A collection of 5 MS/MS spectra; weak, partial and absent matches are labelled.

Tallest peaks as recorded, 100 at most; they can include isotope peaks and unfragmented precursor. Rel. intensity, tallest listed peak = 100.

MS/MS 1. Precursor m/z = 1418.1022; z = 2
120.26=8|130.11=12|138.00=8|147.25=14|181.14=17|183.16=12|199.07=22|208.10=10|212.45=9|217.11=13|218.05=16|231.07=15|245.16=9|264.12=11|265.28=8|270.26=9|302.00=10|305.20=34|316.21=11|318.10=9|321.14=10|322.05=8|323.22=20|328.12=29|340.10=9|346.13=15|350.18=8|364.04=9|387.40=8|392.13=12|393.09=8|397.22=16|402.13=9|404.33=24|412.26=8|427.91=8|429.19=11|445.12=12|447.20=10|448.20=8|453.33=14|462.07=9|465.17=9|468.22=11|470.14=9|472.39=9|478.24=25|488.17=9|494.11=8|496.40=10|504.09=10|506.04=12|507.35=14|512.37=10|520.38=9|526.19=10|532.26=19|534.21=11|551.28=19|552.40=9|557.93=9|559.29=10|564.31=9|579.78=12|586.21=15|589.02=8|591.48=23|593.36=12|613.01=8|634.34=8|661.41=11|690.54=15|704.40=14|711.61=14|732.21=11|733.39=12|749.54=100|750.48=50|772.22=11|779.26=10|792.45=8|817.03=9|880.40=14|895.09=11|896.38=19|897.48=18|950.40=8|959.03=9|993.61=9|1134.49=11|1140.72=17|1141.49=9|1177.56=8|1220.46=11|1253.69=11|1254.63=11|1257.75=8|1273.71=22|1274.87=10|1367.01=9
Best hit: ESETFSDS(ph)S(ph)PIEIIDEFPTFVSAK (65%); alternatively ESETFS(ph)DSS(ph)PIEIIDEFPTFVSAK (25%)
Positional isomers that this scan does not fully resolve.
Fragment assignments for the leading candidate:
147.25: y1
218.05: y2
305.20: y3
404.33: y4
551.28: y5
749.54: y7
896.38: y8
1140.72: y10
1253.69: y11
217.11: b2
346.13: b3
447.20: b4
130.11: y1-NH3
634.34: y6-H2O
199.07: b2-H2O
328.12: b3-H2O
429.19: b4-H2O
318.10: a3
120.26: F immonium
552.40: y5 isotope
750.48: y7 isotope

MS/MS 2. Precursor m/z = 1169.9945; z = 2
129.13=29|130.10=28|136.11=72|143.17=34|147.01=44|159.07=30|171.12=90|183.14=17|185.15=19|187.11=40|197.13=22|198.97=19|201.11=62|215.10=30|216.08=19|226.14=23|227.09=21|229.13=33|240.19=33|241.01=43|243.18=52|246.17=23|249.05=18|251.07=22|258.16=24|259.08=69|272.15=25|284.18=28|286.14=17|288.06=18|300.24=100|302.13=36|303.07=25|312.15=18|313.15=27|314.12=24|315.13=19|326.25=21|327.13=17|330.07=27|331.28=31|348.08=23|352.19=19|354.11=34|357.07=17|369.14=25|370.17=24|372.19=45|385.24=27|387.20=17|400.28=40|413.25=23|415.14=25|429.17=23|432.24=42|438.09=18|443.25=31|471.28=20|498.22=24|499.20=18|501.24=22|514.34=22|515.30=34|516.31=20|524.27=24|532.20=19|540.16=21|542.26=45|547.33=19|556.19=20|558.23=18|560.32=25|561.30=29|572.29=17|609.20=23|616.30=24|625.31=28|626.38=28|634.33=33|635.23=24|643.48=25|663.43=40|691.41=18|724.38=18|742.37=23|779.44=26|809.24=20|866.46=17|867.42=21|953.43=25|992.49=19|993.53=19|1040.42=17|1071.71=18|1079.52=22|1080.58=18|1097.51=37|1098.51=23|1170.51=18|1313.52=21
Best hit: none found

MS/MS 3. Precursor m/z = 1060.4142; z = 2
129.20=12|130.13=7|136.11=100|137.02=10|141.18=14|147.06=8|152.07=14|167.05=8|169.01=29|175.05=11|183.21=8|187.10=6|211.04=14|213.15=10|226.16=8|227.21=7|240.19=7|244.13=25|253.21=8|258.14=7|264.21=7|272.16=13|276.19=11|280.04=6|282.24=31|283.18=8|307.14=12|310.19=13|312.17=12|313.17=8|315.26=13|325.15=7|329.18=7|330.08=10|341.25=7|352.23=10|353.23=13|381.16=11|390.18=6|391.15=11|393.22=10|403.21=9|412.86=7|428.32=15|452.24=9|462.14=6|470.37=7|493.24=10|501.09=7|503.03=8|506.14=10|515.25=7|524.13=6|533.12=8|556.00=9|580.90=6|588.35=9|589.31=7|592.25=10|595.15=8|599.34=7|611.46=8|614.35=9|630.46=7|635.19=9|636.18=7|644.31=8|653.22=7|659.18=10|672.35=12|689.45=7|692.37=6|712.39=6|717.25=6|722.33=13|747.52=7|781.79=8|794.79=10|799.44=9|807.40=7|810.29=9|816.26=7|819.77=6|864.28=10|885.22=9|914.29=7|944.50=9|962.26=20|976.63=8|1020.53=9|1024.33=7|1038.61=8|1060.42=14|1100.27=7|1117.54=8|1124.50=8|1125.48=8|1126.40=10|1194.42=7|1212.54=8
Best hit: APLVAS(ph)DSSSSGGSDSEDDEK (50%); alternatively APLVASDS(ph)SSSGGSDSEDDEK (20%); alternatively APLVASDSS(ph)SSGGSDSEDDEK (15%); alternatively APLVASDSSS(ph)SGGSDSEDDEK (10%)
Positional isomers that this scan does not fully resolve.
Fragment assignments for the leading candidate:
147.06: y1
276.19: y2
391.15: y3
506.14: y4
635.19: y5
722.33: y6
1212.54: y12
169.01: b2
282.24: b3
381.16: b4
452.24: b5
129.20: y1-H2O
258.14: y2-H2O
1194.42: y12-H2O
264.21: b3-H2O
810.29: b9-H3PO4
141.18: a2
353.23: a4

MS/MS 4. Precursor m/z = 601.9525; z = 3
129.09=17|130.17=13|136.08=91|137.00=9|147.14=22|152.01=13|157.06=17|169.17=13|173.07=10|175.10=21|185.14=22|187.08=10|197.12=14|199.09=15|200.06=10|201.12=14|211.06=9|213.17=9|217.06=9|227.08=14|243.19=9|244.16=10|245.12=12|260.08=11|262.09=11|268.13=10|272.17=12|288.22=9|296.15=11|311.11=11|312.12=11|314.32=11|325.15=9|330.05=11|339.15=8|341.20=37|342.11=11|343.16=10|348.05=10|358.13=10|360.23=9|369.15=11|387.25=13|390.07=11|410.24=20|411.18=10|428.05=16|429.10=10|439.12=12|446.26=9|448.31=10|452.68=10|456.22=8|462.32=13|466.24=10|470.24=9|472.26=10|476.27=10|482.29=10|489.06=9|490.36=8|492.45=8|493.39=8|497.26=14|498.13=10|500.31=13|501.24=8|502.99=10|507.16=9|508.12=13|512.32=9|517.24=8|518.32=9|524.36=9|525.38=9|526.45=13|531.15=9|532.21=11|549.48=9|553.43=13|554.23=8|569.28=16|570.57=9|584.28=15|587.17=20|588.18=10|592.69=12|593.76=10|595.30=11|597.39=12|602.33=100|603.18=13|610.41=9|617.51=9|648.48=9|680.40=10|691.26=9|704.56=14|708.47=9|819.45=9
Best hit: SPSDLSPESPVLSS(ph)PPK (85%); alternatively SPSDLSPESPVLS(ph)SPPK (15%)
Positional isomers that this scan does not fully resolve.
Fragment assignments for the leading candidate:
147.14: y1
341.20: y3
508.12: y4
595.30: y5
708.47: y6
185.14: b2
272.17: b3
387.25: b4
500.31: b5
587.17: b6
410.24: y4-H3PO4
497.26: y5-H3PO4
244.16: y2 or a3
588.18: b6 isotope

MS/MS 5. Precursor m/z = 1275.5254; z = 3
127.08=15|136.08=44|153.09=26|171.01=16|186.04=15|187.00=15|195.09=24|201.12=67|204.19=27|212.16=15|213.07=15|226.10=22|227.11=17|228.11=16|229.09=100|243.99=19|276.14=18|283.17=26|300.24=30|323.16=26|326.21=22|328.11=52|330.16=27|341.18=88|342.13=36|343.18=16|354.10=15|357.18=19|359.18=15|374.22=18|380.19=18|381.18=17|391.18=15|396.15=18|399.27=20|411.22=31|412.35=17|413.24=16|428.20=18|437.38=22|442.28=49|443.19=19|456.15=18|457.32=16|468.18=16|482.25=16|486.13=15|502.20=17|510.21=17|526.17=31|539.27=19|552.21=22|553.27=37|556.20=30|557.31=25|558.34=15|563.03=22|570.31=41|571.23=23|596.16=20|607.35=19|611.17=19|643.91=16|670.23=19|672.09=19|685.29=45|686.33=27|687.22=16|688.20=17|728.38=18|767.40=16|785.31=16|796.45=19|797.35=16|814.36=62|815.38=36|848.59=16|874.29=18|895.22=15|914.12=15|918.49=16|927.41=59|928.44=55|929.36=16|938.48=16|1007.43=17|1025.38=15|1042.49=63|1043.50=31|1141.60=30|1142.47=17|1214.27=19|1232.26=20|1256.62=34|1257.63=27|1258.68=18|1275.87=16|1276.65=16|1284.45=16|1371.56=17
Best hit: GPQQDSDS(ph)DDGEALGGNPMVAGFQDDVDIEDQTHGK (80%); alternatively GPQQDS(ph)DSDDGEALGGNPMVAGFQDDVDIEDQTHGK (15%)
Positional isomers that this scan does not fully resolve.
Fragment assignments for the leading candidate:
204.19: y2
341.18: y3
442.28: y4
570.31: y5
685.29: y6
814.36: y7
927.41: y8
1042.49: y9
1141.60: y10
1256.62: y11
1371.56: y12
283.17: b3
411.22: b4
526.17: b5
728.38: b7
895.22: b8
323.16: y3-H2O
553.27: y5-NH3
1284.45: b13-H3PO4
127.08: a2
443.19: y4 isotope
815.38: y7 isotope
1043.50: y9 isotope
1142.47: y10 isotope

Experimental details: Sampled organism(s): Mus musculus. These spectra were measured on Orbitrap Fusion Lumos. Fragment tolerance: 0.5 m/z.